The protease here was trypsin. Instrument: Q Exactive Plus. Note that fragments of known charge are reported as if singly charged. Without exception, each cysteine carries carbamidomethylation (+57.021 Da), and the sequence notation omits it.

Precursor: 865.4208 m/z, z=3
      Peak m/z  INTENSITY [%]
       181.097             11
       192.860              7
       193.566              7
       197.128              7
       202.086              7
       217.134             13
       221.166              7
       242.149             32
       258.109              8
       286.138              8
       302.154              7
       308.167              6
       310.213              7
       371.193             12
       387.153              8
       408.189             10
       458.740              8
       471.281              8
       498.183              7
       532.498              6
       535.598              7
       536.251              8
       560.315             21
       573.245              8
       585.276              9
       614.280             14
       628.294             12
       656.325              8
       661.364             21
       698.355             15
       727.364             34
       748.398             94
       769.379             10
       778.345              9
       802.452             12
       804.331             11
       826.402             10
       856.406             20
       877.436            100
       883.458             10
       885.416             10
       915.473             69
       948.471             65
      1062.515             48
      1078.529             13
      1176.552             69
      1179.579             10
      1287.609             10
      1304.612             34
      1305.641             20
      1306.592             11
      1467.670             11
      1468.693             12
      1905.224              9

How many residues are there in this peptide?
It has 24 residues.

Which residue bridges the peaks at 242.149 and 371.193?
The residue mass of glutamate (E) is 129.043, which matches the gap of 129.044.

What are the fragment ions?
560.315 → y5
661.364 → y6
748.398 → y7
877.436 → y8
948.471 → y9
1062.515 → y10
1176.552 → y11
1304.612 → y12
1467.670 → y13
856.406 → y15(2+)
242.149 → b2
371.193 → b3
628.294 → b6
727.364 → b7
883.458 → b9
1287.609 → y12-NH3
258.109 → int(QE)
286.138 → int(DAV)
387.153 → int(EADA)
408.189 → int(PFY)
536.251 → int(PFYQ)

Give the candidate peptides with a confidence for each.
LQEADAVVGPFYQNNAESTANSLR
Posterior probability: 99%
Other possibilities: none close

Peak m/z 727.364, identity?
For m/z 727.364, the assignment is b7: the first 7 residues (LQEADAV), charge 1+.

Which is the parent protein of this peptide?
Peptidoglycan-binding protein (BKM63_12800, A0A1J7BRU3), residues 429 to 452; the same sequence is also encoded elsewhere (other genes: 1).

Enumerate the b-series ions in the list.
b2, b3, b6, b7 and b9.

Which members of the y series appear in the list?
y5, y6, y7, y8, y9, y10, y11, y12, y13 and y15.